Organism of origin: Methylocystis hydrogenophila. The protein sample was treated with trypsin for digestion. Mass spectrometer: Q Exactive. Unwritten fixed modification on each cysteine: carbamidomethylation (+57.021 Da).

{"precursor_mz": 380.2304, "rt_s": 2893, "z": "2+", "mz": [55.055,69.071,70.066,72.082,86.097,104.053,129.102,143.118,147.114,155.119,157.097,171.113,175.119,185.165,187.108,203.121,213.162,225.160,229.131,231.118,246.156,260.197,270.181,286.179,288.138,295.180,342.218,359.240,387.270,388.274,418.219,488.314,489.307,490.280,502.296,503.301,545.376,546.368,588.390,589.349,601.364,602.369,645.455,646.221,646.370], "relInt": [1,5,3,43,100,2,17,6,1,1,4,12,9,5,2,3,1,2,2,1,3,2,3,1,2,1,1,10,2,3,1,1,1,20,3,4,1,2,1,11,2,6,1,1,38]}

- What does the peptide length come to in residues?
  Residues: 7.

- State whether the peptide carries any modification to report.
  No reportable modification.

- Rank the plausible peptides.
  IGVMLAR (prob. 99%)

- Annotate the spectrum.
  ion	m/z
y1	175.119
y2	246.156
y3	359.240
y4	490.280
y5	589.349
y5++	295.180
y6	646.370
b2	171.113
b3	270.181
y2-NH3	229.131
a2	143.118
internal GV-CO	129.102
internal GV	157.097
internal VM-CO	203.121
internal VM	231.118
internal GVM	288.138
Imm-V	72.082
Imm-L/I	86.097
Imm-M	104.053

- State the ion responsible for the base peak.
  Ion Imm-L/I is the peak at m/z 86.097: the immonium ion of leucine or isoleucine.